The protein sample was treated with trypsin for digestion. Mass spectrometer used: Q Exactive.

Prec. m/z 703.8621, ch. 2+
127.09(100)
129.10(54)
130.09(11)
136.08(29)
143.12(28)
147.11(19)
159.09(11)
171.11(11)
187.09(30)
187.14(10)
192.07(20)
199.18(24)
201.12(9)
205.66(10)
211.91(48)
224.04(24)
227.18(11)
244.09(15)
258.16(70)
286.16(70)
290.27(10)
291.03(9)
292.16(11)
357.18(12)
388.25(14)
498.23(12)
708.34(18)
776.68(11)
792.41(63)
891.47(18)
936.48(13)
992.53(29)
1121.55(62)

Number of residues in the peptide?
Peptide length = 13 residues.

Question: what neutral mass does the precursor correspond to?
Mass (neutral) 1405.710 Da, computed as (m/z − 1.00728) × 2.

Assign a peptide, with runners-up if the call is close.
VWETVSTSEGIAK (very high)

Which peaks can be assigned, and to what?
a2+	258.16
b2+	286.16
y8+	792.41
y11+	1121.55
y1-H2O+	129.10
y10+	992.53
internal GI-CO	143.12
y1+	147.11
y9+	891.47
y4+	388.25
b4-H2O+	498.23
y1-NH3+	130.09
internal GI	171.11
immonium W	159.09
y2-NH3+	201.12

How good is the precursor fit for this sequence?
Against the calculated m/z of 703.8617, the error is +0.5 ppm.

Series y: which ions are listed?
y1, y4, y8, y9, y10 and y11.

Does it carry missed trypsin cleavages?
The peptide contains none.

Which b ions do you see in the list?
b2.